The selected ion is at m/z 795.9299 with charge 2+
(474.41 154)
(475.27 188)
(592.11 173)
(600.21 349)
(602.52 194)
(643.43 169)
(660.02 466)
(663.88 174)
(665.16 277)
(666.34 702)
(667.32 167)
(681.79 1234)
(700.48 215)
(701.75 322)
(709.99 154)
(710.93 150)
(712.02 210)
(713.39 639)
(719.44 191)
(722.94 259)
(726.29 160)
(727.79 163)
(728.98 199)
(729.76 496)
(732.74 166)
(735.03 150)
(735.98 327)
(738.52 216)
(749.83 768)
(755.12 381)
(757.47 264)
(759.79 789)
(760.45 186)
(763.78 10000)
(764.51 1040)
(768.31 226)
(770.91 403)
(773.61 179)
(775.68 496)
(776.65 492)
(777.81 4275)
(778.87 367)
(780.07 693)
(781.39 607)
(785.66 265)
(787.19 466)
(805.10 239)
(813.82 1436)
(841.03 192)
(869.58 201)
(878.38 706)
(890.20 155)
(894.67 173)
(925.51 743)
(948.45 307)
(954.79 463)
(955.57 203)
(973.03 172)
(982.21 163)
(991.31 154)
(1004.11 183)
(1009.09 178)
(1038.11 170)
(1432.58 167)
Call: no peptide assigned
Neutral mass: 1589.845 Da

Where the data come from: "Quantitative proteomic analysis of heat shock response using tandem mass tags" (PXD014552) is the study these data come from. The sample was obtained from Saccharomyces cerevisiae. Recorded for this sample: run type: fraction series; method: TMT 2-plex, multinotch SPS-MS3, Orbitrap Fusion; fraction: super-fraction 1. Fragment masses are of low resolution, good to about 0.5 m/z.